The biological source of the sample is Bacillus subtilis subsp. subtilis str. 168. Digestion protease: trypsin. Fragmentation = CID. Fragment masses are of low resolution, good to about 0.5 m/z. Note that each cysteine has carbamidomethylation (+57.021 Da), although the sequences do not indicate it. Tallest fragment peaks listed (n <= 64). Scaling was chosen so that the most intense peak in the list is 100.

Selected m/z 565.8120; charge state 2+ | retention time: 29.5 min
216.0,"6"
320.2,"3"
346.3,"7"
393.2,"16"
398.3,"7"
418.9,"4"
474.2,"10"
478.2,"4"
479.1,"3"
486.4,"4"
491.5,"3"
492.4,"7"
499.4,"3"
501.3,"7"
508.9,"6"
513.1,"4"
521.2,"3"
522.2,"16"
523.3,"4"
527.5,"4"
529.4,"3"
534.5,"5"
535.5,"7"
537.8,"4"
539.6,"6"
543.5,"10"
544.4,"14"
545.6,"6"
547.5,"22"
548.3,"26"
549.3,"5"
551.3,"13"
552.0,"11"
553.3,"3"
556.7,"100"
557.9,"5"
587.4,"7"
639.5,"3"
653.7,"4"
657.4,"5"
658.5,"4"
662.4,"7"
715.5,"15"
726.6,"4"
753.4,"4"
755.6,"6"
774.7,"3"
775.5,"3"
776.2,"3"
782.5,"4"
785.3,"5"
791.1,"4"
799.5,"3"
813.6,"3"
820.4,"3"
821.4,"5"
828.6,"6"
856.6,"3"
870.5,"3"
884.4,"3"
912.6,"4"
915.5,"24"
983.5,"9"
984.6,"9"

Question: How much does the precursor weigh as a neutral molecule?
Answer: 1129.609 Da, obtained as 2 × (m/z − 1.00728).

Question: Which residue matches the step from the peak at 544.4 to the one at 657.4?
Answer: The distance between the peaks is 113.0, which fits the residue mass of leucine or isoleucine (L/I), 113.1.

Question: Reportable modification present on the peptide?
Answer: No modification to report.

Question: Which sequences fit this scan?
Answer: NTSLQLQAQK [99%]

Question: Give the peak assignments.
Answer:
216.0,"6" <b2>
320.2,"3" <?>
346.3,"7" <y3>
393.2,"16" <?>
398.3,"7" <b4-H2O>
418.9,"4" <?>
474.2,"10" <y4>
478.2,"4" <?>
479.1,"3" <?>
486.4,"4" <?>
491.5,"3" <?>
492.4,"7" <?>
499.4,"3" <?>
501.3,"7" <?>
508.9,"6" <?>
513.1,"4" <?>
521.2,"3" <?>
522.2,"16" <?>
523.3,"4" <?>
527.5,"4" <?>
529.4,"3" <?>
534.5,"5" <?>
535.5,"7" <?>
537.8,"4" <?>
539.6,"6" <?>
543.5,"10" <?>
544.4,"14" <b5>
545.6,"6" <b5 isotope>
547.5,"22" <?>
548.3,"26" <?>
549.3,"5" <?>
551.3,"13" <?>
552.0,"11" <?>
553.3,"3" <?>
556.7,"100" <precursor-H2O++>
557.9,"5" <?>
587.4,"7" <y5>
639.5,"3" <b6-H2O>
653.7,"4" <?>
657.4,"5" <b6>
658.5,"4" <?>
662.4,"7" <?>
715.5,"15" <y6>
726.6,"4" <?>
753.4,"4" <?>
755.6,"6" <?>
774.7,"3" <?>
775.5,"3" <?>
776.2,"3" <?>
782.5,"4" <?>
785.3,"5" <?>
791.1,"4" <?>
799.5,"3" <?>
813.6,"3" <?>
820.4,"3" <?>
821.4,"5" <?>
828.6,"6" <?>
856.6,"3" <b8>
870.5,"3" <?>
884.4,"3" <?>
912.6,"4" <?>
915.5,"24" <y8>
983.5,"9" <?>
984.6,"9" <?>

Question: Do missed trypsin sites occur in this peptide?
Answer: There are none.

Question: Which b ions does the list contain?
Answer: b2, b5, b6 and b8.

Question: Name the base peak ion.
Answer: The signal at m/z 556.7 is annotated precursor-H2O++: the whole peptide after loss of water.